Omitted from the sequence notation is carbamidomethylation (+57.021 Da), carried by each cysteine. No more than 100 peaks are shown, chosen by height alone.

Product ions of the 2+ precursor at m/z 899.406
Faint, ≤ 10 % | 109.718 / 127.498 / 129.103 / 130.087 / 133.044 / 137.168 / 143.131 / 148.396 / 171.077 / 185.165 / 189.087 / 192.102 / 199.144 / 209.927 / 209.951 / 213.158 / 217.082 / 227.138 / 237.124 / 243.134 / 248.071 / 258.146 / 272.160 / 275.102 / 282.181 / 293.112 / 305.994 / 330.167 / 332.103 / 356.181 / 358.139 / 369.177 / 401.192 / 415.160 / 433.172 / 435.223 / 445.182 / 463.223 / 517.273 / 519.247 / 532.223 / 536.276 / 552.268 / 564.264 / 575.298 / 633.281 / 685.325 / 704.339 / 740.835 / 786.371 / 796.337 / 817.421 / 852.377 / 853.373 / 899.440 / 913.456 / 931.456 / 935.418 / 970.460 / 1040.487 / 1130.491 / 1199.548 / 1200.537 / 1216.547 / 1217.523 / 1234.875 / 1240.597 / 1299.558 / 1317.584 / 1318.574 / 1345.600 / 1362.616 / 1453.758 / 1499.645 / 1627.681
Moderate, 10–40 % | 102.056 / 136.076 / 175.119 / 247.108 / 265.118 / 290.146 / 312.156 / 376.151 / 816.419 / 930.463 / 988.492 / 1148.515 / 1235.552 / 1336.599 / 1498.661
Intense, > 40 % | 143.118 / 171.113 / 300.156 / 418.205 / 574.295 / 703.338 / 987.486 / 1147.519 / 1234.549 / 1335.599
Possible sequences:
- GLEYTSCGNLEGVQDR [secure]
Calculated monoisotopic mass: 1796.7999 Da
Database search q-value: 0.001
Source protein: Aminotransferase (aspB, Q18BK6)
Residues: 211-226
Observed mass: 1796.797 Da
Order not shown by the fragments: G1-L2
Fragment ions:
1234.55  y11
574.30  y5
1335.60  y12
987.49  y9
143.12  a2
1147.52  y10
171.11  b2
703.34  y6
418.21  y3
300.16  b3
175.12  y1
816.42  y7
1235.55  y11 iso1
136.08  Y immonium
1336.60  y12 iso1
265.12  internal YT
1498.66  y13
930.46  y8
988.49  y9 iso1
290.15  y2
1148.52  y10 iso1
247.11  internal YT-H2O
102.06  E immonium
517.27  y4
293.11  internal EY
704.34  y6 iso1
564.26  b5
575.30  y5 iso1
970.46  y9-NH3
1217.52  y11-NH3
685.33  y6-H2O
1216.55  y11-H2O
237.12  internal YT-CO
1318.57  y12-NH3
1130.49  y10-NH3
275.10  internal EY-H2O
272.16  a3
332.10  internal CGN
817.42  y7 iso1
435.22  a4
243.13  internal LE
189.09  internal TS
1317.58  y12-H2O
133.04  C(cam) immonium
248.07  internal SC
536.28  a5
463.22  b4
740.84  y13-H2O++
171.08  internal TS-H2O

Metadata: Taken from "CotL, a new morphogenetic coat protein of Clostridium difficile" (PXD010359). The sample was taken from Clostridioides difficile 630. Recorded for this sample: strain: 630; material: spores; extract: total spore proteins, urea 8 M. Peptides were generated by digestion with trypsin. The mass spectrometer used was Q Exactive HF, with HCD as the fragmentation method.